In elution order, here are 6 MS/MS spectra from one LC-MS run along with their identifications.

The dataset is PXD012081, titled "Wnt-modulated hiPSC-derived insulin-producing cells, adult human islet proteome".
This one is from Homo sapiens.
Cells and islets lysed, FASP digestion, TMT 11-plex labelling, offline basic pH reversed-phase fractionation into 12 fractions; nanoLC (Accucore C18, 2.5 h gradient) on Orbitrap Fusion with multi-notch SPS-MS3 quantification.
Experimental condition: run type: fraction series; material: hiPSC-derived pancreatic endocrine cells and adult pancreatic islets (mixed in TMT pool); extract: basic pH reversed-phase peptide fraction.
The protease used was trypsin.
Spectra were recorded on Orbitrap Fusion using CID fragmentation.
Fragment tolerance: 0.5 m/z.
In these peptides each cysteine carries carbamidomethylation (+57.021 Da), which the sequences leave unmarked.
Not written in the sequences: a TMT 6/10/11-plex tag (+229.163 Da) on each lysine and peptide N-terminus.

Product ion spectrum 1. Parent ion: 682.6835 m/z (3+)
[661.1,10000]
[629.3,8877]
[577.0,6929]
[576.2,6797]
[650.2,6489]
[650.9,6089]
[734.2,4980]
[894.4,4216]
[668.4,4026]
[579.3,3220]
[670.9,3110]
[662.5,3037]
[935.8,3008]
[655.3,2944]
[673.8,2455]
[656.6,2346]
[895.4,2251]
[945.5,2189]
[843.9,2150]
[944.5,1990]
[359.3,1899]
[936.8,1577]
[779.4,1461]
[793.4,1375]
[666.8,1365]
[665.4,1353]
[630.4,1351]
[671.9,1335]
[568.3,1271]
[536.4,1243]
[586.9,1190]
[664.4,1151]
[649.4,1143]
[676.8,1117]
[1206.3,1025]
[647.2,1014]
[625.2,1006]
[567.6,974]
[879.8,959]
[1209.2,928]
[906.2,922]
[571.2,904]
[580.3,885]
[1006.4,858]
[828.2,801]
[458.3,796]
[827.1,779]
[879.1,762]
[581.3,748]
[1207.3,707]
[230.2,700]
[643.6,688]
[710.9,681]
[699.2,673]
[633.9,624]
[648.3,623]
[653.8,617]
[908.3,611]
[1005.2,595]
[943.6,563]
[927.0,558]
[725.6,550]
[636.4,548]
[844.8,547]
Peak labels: 359.3 -> y3 +ALR, 895.4 -> y7, 633.9 -> y11++, 734.2 -> y13++ +LS, 827.1 -> y15++ +AD, 579.3 -> b3 +YAD, 894.4 -> b6 +LSD, 653.8 -> b10++, 710.9 -> b11++ +N, 843.9 -> b13++ +HE, 879.8 -> b14++ +A, 586.9 -> b14+++, 935.8 -> b15++ +L, 668.4 -> y12-H2O++, 927.0 -> b15-H2O++, 664.4 -> a4, 576.2 -> y10++ or b9++, 779.4 -> b5 or b12++, 580.3 -> b3 isotope
Matches:
1. YADLSDAANRNHEALR at M+1 (98%)

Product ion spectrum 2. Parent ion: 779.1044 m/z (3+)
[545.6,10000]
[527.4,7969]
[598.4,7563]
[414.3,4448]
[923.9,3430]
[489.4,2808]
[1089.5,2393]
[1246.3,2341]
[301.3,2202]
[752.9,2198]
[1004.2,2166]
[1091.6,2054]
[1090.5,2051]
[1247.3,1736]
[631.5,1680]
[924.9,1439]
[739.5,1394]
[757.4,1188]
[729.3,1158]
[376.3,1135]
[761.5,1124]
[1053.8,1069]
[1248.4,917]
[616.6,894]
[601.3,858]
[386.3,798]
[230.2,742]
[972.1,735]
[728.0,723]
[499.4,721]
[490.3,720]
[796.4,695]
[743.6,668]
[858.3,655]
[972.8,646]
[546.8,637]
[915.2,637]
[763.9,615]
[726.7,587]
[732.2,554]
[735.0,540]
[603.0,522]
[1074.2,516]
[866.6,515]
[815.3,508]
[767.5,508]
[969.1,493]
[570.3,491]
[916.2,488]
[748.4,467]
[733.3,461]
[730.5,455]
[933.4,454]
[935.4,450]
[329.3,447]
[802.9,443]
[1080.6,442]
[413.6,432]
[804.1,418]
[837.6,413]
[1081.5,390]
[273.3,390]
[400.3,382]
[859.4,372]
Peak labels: 376.3 -> y1 +K, 489.4 -> y2 +L, 732.2 -> y4 +QD, 1089.5 -> y5 +K, 545.6 -> y5++, 631.5 -> y7++ +GN(+0.98), 739.5 -> y9++ +SE, 1004.2 -> y14++, 329.3 -> b1 +V, 400.3 -> b2 +A, 729.3 -> b5 +SLE, 858.3 -> b6 +E, 1074.2 -> b8 +SE, 1246.3 -> b10 +GN(+0.98), 866.6 -> b12++ +KQ, 923.9 -> b13++ +D, 490.3 -> y2 isotope, 859.4 -> b6 isotope, 1090.5 -> y5 isotope, 1247.3 -> b10 isotope
Matches:
1. VASLEESEGN(+0.98)KQDLK (98%)

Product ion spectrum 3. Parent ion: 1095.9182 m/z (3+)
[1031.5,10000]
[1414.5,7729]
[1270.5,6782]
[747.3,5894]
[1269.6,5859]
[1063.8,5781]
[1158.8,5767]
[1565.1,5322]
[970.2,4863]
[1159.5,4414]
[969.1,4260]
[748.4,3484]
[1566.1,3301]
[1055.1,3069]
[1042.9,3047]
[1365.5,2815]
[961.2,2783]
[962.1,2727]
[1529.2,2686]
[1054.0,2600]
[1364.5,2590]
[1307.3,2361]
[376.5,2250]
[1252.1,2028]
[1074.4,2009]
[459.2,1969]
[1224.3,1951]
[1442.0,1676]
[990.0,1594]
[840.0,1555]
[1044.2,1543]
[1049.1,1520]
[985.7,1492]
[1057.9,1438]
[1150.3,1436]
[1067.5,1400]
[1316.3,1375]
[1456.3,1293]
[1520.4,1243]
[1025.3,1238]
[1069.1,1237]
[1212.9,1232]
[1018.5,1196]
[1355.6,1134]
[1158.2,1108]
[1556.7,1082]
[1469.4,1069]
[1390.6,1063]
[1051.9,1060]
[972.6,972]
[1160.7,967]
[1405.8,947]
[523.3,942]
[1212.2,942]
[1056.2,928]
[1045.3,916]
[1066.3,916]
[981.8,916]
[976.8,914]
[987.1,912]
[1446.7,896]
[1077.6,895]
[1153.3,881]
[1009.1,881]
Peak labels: 376.5 -> y1 +K, 1365.5 -> y11, 1031.5 -> y15++, 1067.5 -> y16++ +A, 1158.8 -> y18++ +PS, 1252.1 -> y20++ +GE, 1316.3 -> y21++ +Q, 1414.5 -> y23++ +PV, 459.2 -> b2 +TQ, 1066.3 -> b8, 840.0 -> b12++, 961.2 -> b14++ +LE, 990.0 -> b15++ +G, 1054.0 -> b16++ +Q, 1212.2 -> b19++ +MGE, 1269.6 -> b20++ +D, 1355.6 -> b22++ +GN(+0.98), 1307.3 -> y21-H2O++, 1469.4 -> y24-H2O++, 1446.7 -> b24-H2O++
Matches:
1. TQPVQGEPSAPKLEGQMGEDGN(+0.98)SIK (85%)

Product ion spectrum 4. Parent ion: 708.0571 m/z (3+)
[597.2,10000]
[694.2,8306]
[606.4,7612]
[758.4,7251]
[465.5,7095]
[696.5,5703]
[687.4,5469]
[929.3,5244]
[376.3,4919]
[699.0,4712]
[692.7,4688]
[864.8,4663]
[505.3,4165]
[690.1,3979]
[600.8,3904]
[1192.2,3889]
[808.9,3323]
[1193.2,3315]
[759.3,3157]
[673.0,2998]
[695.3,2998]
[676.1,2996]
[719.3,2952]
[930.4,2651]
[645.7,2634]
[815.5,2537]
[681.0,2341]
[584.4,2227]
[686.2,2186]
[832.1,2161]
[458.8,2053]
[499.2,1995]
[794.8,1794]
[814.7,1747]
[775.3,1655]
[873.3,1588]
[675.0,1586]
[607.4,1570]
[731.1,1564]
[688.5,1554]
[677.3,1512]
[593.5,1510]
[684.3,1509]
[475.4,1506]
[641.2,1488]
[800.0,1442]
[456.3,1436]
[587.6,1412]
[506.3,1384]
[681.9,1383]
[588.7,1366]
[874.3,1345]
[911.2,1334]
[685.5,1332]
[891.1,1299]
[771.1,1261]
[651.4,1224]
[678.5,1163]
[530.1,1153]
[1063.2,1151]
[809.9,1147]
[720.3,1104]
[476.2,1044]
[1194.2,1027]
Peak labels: 376.3 -> y1 +K, 505.3 -> y2 +E, 606.4 -> y3 +T, 719.3 -> y4 +L, 929.3 -> y6 +PI, 530.1 -> y7++ +E, 694.2 -> b4, 597.2 -> b9++, 758.4 -> b12++ +PIL, 808.9 -> b13++ +T, 873.3 -> b14++ +E, 815.5 -> y5-NH3, 800.0 -> b13-H2O++, 506.3 -> y2 isotope, 607.4 -> y3 isotope, 695.3 -> b4 isotope, 720.3 -> y4 isotope, 930.4 -> y6 isotope
Matches:
1. DTFTPSGQEPILTEK at M+1 (99%)

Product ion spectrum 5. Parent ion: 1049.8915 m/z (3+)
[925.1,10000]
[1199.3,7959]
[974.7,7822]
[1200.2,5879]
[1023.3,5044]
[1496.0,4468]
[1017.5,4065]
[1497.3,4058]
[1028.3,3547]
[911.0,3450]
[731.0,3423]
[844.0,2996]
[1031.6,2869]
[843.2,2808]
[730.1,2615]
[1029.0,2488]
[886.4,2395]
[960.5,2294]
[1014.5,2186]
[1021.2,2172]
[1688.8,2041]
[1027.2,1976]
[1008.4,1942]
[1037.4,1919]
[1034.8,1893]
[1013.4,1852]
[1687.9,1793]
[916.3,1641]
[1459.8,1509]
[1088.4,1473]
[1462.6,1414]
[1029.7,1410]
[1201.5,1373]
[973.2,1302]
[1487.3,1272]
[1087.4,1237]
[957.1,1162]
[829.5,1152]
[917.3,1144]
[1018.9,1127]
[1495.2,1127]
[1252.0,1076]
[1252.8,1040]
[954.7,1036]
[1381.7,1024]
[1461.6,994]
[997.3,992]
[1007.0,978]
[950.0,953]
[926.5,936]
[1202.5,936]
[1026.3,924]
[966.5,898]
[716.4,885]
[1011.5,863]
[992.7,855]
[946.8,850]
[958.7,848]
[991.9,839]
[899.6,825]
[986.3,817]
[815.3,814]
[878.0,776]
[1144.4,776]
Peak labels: 815.3 -> y9, 916.3 -> y10 +T, 1199.3 -> y12 +PW, 1461.6 -> y14 +YV, 1087.4 -> y18++, 1252.0 -> y21++ +SLE, 878.0 -> y22+++ +E, 973.2 -> b6, 730.1 -> b8++ +KE, 843.2 -> b10++ +PE, 925.1 -> b11++ +Y, 974.7 -> b12++ +V, 1023.3 -> b13++ +P, 731.0 -> b4 or y14++, 917.3 -> y10 isotope, 1200.2 -> y12 isotope
Matches:
1. REESLEKEPEYVPWTATSGPGGIR at M+1 (99%)

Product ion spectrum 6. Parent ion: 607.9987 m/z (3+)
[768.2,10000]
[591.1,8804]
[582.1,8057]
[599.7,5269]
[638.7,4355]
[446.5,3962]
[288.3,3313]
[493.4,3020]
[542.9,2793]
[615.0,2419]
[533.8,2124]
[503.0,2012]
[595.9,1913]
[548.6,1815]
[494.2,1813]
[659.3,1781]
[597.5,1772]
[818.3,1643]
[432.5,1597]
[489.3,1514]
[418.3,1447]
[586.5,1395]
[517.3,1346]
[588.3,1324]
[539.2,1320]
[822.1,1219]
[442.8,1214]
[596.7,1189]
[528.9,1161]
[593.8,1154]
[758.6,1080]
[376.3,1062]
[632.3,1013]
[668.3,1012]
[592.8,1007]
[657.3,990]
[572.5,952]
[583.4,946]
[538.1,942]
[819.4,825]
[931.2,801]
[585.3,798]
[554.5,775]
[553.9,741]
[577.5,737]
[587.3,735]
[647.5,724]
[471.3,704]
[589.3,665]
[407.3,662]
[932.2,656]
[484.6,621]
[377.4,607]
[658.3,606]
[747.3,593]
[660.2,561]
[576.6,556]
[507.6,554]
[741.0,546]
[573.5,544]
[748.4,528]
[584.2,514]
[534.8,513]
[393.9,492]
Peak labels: 288.3 -> y2 +LR, 632.3 -> y6, 747.3 -> y7 +N(+0.98), 818.3 -> y8 +A, 583.4 -> y11++ +PHL, 471.3 -> b3 +LGA, 657.3 -> b4 +W, 446.5 -> b6++ +PH, 503.0 -> b7++ +L, 595.9 -> b9++ +AN(+0.98), 768.2 -> b13++, 819.4 -> y8 isotope
Matches:
1. LGAWPHLAN(+0.98)GTADLR (98%)